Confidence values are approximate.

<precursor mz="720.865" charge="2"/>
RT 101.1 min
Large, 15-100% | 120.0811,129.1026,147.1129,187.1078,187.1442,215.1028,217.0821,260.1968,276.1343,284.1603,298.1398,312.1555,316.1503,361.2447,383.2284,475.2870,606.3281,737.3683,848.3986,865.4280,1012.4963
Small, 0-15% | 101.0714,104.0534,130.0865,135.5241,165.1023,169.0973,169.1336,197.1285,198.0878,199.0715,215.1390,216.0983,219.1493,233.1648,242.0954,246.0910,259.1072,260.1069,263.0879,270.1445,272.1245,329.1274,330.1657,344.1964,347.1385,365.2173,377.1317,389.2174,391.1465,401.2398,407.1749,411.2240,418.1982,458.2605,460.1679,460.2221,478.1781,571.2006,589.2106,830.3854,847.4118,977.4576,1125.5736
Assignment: VDTIFQMMNTLK
Confidence: very high, 99%
Also possible: n/a
PTMs: none
Elemental formula: C63H105N15O19S2
Theoretical neutral mass: 1439.7153 Da
Bonds covered: 10 of 11
Protein: Caspase-1 (Casp1, P29452)
Residues: 257-268
Measured neutral mass: 1439.715 Da
Peak labels: 101.0714 is imm. Q | 104.0534 is imm. M | 120.0811 is imm. F | 129.1026 is y(1)-H2O | 130.0865 is y(1)-NH3 | 147.1129 is y(1) | 187.1078 is a(2) | 187.1442 is int. TI-CO | 197.1285 is int. TI-H2O | 198.0878 is int. NT-H2O | 199.0715 is int. DT-H2O | 215.1028 is b(2) | 215.1390 is int. TI | 216.0983 is int. NT | 217.0821 is int. DT | 246.0910 is int. MN | 260.1069 is int. QM | 260.1968 is y(2) | 263.0879 is int. MM | 276.1343 is int. FQ | 298.1398 is b(3)-H2O | 312.1555 is int. DTI-H2O | 316.1503 is b(3) | 329.1274 is int. MNT-H2O | 330.1657 is int. DTI | 347.1385 is int. MNT | 361.2447 is y(3) | 377.1317 is int. MMN | 389.2174 is int. IFQ | 391.1465 is int. QMM | 407.1749 is int. FQM | 411.2240 is b(4)-H2O | 458.2605 is y(4)-NH3 | 460.2221 is int. MNTL | 475.2870 is y(4) | 478.1781 is int. MMNT | 606.3281 is y(5) | 737.3683 is y(6) | 847.4118 is y(7)-H2O | 848.3986 is y(7)-NH3 | 865.4280 is y(7) | 1012.4963 is y(8) | 1125.5736 is y(9)

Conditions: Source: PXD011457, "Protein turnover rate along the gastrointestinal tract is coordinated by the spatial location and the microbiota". The specimen is from Mus musculus. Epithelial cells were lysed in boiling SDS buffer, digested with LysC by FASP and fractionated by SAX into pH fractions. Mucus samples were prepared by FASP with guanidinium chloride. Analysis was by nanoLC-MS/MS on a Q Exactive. Sample details: fraction: SAX fraction pH 3. Fragmentation | HCD.